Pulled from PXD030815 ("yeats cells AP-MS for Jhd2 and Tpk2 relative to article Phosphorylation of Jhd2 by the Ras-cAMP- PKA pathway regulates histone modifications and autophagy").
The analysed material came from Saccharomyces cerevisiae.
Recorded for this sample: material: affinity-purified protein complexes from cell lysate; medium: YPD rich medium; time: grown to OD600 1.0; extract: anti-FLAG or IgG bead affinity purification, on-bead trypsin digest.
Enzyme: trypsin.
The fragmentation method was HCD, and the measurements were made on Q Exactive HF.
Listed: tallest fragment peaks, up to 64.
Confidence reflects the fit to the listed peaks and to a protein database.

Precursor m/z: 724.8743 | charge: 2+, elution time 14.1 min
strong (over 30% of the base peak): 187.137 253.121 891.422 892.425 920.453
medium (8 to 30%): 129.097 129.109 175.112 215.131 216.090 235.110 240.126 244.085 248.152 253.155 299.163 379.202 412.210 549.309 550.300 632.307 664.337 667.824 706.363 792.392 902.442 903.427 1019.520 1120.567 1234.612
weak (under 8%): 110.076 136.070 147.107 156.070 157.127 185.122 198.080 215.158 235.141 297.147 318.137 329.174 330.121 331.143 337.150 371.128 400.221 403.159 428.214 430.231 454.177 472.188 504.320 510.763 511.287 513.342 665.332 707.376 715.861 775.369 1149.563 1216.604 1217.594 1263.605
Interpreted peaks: y3+ +MTK = 379.202; y5+ +GI = 549.309; y6+ +D = 664.337; y7+ +Q = 792.392; y8+ +Q = 920.453; y9+ +V = 1019.520; y10+ +T = 1120.567; y11+ +N = 1234.612; b4+ = 430.231; y7-NH3+ = 775.369; y8-H2O+ = 902.442; y8-NH3+ = 903.427; y11-H2O+ = 1216.604; y11-NH3+ = 1217.594; b5-H2O+ = 511.287
Peptide call: TLNTVQQDGIMTK, secure
Chemical formula: C60H105N17O22S
Monoisotopic mass: 1447.7341 Da
Share of listed intensity explained: 26%
Source protein: Isocitrate dehydrogenase [NADP], mitochondrial (IDP1, P21954)
Protein's organism: Saccharomyces cerevisiae
Measured neutral mass: 1447.734 Da
Residues the ladder does not order: T1-L2, G9-I10, M11-K13